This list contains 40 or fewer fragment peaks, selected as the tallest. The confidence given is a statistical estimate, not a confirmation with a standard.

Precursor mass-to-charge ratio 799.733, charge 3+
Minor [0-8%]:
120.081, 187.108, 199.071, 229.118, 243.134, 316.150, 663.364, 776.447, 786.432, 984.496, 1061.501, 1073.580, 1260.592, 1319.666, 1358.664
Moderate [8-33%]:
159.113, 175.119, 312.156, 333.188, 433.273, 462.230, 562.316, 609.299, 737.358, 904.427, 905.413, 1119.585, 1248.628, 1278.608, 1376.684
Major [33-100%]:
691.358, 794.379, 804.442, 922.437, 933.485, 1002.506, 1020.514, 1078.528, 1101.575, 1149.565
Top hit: [TMTpro]-QEELESVEAGVQGGAFEGTR
Match probability: 99%
Molecular formula: C95[13C]7H162N26[15N]2O38
Theoretical neutral mass: 2396.1780 Da
Share of listed intensity explained: 97%
Neutral mass: 2396.177 Da
Peak assignments: 120.081 F immonium, 159.113 int(SV-CO), 175.119 y1, 187.108 int(SV), 229.118 int(VE), 243.134 int(EL), 316.150 int(ESV), 333.188 y3, 433.273 b1, 462.230 y4, 562.316 b2, 609.299 y5, 663.364 a3, 691.358 b3, 737.358 y7, 776.447 a4, 786.432 b4-H2O, 794.379 y8, 804.442 b4, 904.427 y9-H2O, 905.413 y9-NH3, 922.437 y9, 933.485 b5, 1002.506 b6-H2O, 1020.514 b6, 1061.501 y11-NH3, 1078.528 y11, 1101.575 b7-H2O, 1119.585 b7, 1149.565 y12, 1248.628 b8, 1260.592 y13-H2O, 1278.608 y13, 1319.666 b9, 1358.664 b10-H2O, 1376.684 b10

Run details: Taxon: Rattus norvegicus. Recorded for this sample: material: hippocampus; time: aged (70 weeks old at start); tmt mix: ethanol gavage and water gavage rats; fraction: 5. The sample was digested using trypsin. Acquisition instrument: Q Exactive HF.